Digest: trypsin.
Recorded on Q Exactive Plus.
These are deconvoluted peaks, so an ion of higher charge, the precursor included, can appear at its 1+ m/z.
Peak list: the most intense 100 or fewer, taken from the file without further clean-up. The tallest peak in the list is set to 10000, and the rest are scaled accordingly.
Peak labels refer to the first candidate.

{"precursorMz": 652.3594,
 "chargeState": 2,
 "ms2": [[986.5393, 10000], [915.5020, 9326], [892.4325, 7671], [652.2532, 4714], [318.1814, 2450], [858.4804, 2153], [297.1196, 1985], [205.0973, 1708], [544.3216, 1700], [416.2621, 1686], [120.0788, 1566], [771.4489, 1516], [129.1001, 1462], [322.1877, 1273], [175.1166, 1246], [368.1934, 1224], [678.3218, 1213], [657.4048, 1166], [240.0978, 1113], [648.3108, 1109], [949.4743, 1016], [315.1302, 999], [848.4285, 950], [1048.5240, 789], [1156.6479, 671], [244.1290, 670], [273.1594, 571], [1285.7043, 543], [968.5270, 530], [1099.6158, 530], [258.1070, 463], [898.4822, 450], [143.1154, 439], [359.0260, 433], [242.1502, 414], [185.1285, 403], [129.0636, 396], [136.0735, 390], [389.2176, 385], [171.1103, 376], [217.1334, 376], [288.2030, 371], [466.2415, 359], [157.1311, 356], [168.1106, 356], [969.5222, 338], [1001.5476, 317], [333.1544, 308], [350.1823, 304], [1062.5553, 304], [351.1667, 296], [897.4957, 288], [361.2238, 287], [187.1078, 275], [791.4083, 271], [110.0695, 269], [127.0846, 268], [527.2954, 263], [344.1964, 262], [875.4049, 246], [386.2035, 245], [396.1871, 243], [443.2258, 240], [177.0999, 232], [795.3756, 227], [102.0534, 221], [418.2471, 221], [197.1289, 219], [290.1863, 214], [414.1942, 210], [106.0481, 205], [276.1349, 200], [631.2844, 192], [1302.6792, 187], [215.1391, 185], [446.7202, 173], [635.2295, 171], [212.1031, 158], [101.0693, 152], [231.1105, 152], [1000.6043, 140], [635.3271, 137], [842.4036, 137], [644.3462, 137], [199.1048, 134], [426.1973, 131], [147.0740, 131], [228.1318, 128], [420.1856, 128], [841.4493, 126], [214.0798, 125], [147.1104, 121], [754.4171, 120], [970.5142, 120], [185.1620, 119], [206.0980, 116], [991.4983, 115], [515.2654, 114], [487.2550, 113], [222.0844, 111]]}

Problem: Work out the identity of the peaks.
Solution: 175.1166 is y1 +R, 288.2030 is y2 +L, 416.2621 is y4 +GA, 544.3216 is y5 +Q, 657.4048 is y6 +L, 771.4489 is y7 +N, 858.4804 is y8 +S, 915.5020 is y9 +G, 986.5393 is y10 +A, 1099.6158 is y11 +I, 1156.6479 is y12 +G, 205.0973 is b2 +FG, 318.1814 is b3 +I, 389.2176 is b4 +A, 527.2954 is y5-17, 754.4171 is y7-17, 841.4493 is y8-17, 897.4957 is y9-18, 898.4822 is y9-17, 968.5270 is y10-18, 515.2654 is b6-18, 177.0999 is a2, 290.1863 is a3, 361.2238 is a4, 185.1285 is int(IA), 242.1502 is int(LQ), 443.2258 is int(SNLQ), 120.0788 is immonium F, 969.5222 is y10-18 M+1

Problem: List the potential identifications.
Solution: FGIAGSNLQGALR
Match confidence: 99%

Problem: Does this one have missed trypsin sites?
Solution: The peptide contains none.